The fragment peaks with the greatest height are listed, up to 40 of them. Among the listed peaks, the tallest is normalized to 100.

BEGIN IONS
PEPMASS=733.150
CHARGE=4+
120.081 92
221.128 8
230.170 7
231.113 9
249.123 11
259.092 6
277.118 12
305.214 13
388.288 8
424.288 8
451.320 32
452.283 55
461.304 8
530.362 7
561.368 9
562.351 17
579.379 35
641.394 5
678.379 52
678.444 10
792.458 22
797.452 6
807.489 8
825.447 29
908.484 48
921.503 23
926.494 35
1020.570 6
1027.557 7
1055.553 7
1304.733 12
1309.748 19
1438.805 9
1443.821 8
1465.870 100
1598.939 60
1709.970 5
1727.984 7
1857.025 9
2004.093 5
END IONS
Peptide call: (+304.21)-FPEFTFEEPK(+304.21)FDEVQK(+304.21) - firm, 99%
Molecular formula: C120[13C]21H208N22[15N]6O38
Theoretical neutral mass: 2928.5731 Da
Backbone bonds with an ion: 11 of 15
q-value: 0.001
Taxon: Python bivittatus
Interpreted peaks: 120.081 = immonium F, 221.128 = internal FT-CO, 231.113 = internal FT-H2O, 249.123 = internal FT, 259.092 = internal EE, 277.118 = internal EF, 305.214 = whole tag, 424.288 = a1, 451.320 = y1, 452.283 = b1, 530.362 = internal PK(+304.21), 561.368 = y2-H2O, 562.351 = y2-NH3, 579.379 = y2, 678.379 = b3, 678.444 = y3, 792.458 = internal PK(+304.21)FD, 797.452 = a4, 807.489 = y4, 825.447 = b4, 908.484 = b5-H2O, 921.503 = internal PK(+304.21)FDE, 926.494 = b5, 1020.570 = internal PK(+304.21)FDEV, 1055.553 = b6-H2O, 1598.939 = y8, 1709.970 = y9-H2O, 1727.984 = y9, 1857.025 = y10, 2004.093 = y11

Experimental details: The sample was prepared from Python bivittatus. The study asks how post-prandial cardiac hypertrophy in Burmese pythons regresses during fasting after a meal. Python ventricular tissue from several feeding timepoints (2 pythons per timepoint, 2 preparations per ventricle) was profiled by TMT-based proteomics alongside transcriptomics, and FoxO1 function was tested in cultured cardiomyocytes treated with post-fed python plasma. Experimental condition: material: heart ventricle tissue; mixed: pooled feeding timepoints (TMT multiplex). The digestion used trypsin. Instrument: Q Exactive HF-X. Peaks come from MaxQuant's processed lists, in which most multiply charged fragments are given as 1+.